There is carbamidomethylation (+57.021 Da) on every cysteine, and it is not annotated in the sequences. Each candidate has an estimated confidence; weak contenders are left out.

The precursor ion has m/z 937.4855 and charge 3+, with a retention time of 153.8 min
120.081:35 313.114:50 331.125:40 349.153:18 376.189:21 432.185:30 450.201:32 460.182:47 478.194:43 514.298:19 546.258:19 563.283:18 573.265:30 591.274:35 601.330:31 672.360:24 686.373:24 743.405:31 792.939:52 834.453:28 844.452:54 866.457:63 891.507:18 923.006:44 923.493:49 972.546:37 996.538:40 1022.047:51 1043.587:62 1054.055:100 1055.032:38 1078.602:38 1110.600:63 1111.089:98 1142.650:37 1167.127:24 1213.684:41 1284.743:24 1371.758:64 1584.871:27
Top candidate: ESNFLIDFLM[+15.9949]GGVSAAVAKTAASPIER (0.99)
PTMs: oxidation on M10
Monoisotopic mass: 2809.4320 Da
Share of listed intensity explained: 82%
Bond coverage: 19 of 26
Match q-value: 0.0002
Protein: ADP,ATP carrier protein 2 (PET9, P18239)
Neutral mass: 2809.435 Da
Residues the ladder does not order: E1-N3, G11-V13, P24-R27
Fragment assignments: {"F immonium": 120.08, "b3-H2O": 313.11, "b3": 331.13, "SNF internal": 349.15, "IDF internal": 376.19, "a4": 450.20, "b4-H2O": 460.18, "b4": 478.19, "y4": 514.30, "a5": 563.28, "b5-H2O": 573.27, "b5": 591.27, "y5": 601.33, "y6": 672.36, "y14^2": 686.37, "y7": 743.41, "y17^2": 792.94, "y18-CH4SO^2": 834.45, "y8": 844.45, "y18^2": 866.46, "y19^2": 923.01, "y9": 972.55, "y20^2": 996.54, "y21-CH4SO^2": 1022.05, "y10": 1043.59, "y21^2": 1054.06, "y22^2": 1110.60, "y11": 1142.65, "y23^2": 1167.13, "y12": 1213.68, "y13": 1284.74, "y14": 1371.76, "y17": 1584.87}

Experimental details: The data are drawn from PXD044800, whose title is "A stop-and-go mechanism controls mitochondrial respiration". In terms of species, the sample is from Saccharomyces cerevisiae. Mitochondria solubilised in digitonin for blue-native PAGE slices, or in Laemmli buffer for SDS-PAGE sections; in-gel tryptic digestion; nano-LC C18 reversed phase; Orbitrap Exploris 480, positive mode, data-dependent HCD MS/MS, label-free. Sample conditions: material: mitochondria. Protease: trypsin. Acquisition instrument: Orbitrap Exploris 480.